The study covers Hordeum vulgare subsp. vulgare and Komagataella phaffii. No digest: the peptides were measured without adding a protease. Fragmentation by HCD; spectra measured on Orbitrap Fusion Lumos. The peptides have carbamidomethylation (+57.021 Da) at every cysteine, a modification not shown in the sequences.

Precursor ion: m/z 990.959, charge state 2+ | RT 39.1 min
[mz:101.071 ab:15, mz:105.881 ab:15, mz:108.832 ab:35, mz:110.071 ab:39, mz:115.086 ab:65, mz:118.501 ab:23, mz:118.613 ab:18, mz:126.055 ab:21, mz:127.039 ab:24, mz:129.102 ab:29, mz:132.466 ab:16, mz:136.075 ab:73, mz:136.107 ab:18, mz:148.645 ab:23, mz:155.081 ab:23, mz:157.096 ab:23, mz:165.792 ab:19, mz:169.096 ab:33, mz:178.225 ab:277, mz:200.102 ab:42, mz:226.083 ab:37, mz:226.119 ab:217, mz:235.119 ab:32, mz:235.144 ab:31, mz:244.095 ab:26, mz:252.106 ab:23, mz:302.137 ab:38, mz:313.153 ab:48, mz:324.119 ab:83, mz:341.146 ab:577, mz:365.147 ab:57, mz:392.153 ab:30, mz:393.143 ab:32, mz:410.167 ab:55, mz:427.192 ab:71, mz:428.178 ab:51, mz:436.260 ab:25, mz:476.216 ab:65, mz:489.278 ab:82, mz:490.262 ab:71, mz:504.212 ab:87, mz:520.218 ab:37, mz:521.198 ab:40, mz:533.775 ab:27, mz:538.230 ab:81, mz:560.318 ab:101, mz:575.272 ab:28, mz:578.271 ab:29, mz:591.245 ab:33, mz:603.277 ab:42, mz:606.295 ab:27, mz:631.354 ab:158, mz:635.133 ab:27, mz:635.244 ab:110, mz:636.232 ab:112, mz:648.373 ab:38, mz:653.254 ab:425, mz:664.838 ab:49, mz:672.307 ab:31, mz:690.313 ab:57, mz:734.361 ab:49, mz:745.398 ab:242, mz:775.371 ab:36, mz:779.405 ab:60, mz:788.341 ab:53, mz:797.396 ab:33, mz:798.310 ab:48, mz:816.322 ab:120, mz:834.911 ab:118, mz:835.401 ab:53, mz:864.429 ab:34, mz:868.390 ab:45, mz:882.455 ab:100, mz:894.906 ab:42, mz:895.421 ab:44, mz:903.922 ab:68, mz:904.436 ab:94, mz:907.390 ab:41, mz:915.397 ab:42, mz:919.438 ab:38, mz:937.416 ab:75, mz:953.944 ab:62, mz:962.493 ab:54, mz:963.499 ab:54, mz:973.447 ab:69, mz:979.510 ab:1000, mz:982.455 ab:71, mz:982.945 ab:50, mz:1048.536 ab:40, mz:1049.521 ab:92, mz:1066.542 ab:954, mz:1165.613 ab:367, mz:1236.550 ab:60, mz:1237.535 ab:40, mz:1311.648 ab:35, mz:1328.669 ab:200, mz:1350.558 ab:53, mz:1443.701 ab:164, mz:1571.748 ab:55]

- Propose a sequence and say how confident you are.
  [-17.0265]-QNSPQDYVSPHNAARSAVG (99%)

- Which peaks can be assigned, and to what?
  101.071: immonium Q | 110.071: immonium H | 136.075: immonium Y | 157.096: y2-H2O | 226.083: b2 | 226.119: int PQ | 235.119: int PH | 244.095: int QD | 313.153: int SPQ | 341.146: int PQD | 392.153: b4-H2O | 393.143: b4-NH3 | 410.167: b4 | 427.192: int NSPQ | 428.178: int SPQD | 489.278: y5 | 490.262: y10²⁺ | 504.212: int PQDY | 520.218: b5-H2O | 521.198: b5-NH3 | 533.775: y11²⁺ | 538.230: b5 | 560.318: y6 | 603.277: int PQDYV | 631.354: y7 | 635.244: b6-H2O | 636.232: b6-NH3 | 653.254: b6 | 664.838: y13²⁺ | 690.313: int PQDYVS | 745.398: y8 | 798.310: b7-H2O | 816.322: b7 | 834.911: y16²⁺ | 868.390: b16²⁺ | 882.455: y9 | 894.906: b17-H2O²⁺ | 903.922: b17²⁺ | 915.397: b8 | 962.493: y10-NH3 | 963.499: y10-NH3 iso1 | 979.510: y10 | 982.455: p-NH3²⁺ | 1048.536: y11-H2O | 1049.521: y11-NH3 | 1066.542: y11 | 1165.613: y12 | 1236.550: b11 | 1311.648: y13-NH3 | 1328.669: y13 | 1350.558: b12 | 1443.701: y14 | 1571.748: y15